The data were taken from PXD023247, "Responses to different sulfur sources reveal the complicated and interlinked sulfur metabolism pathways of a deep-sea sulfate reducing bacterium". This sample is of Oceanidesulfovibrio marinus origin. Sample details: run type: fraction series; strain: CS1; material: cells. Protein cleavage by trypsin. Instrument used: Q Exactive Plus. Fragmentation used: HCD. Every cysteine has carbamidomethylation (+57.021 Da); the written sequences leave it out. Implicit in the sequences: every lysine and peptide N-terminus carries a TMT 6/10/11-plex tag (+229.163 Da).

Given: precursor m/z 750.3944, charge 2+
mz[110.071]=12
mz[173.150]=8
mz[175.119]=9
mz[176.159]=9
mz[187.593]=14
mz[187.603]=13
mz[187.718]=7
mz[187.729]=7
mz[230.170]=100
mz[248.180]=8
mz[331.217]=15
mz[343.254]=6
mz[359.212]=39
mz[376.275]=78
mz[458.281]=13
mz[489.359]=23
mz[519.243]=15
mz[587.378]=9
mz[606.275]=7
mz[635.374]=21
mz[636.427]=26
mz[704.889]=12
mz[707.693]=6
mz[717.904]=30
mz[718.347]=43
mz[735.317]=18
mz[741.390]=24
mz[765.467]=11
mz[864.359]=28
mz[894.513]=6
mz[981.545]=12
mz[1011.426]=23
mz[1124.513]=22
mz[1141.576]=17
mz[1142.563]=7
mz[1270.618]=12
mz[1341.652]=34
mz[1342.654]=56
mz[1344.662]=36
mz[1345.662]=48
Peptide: ECSEEFLK 99%
Theoretical neutral mass: 1498.7743 Da
Precursor error: -0.1 ppm
Matched intensity: 53%
Cleavages seen: 7 of 7
Precursor neutral mass: 1498.774 Da
Order not shown by the fragments: none
Peaks accounted for:
376.275: y1
489.359: y2
636.427: y3
765.467: y4
894.513: y5
981.545: y6
1141.576: y7
359.212: b1
519.243: b2
606.275: b3
735.317: b4
864.359: b5
1011.426: b6
1124.513: b7
331.217: a1
741.390: parent-18^2
230.170: tag ion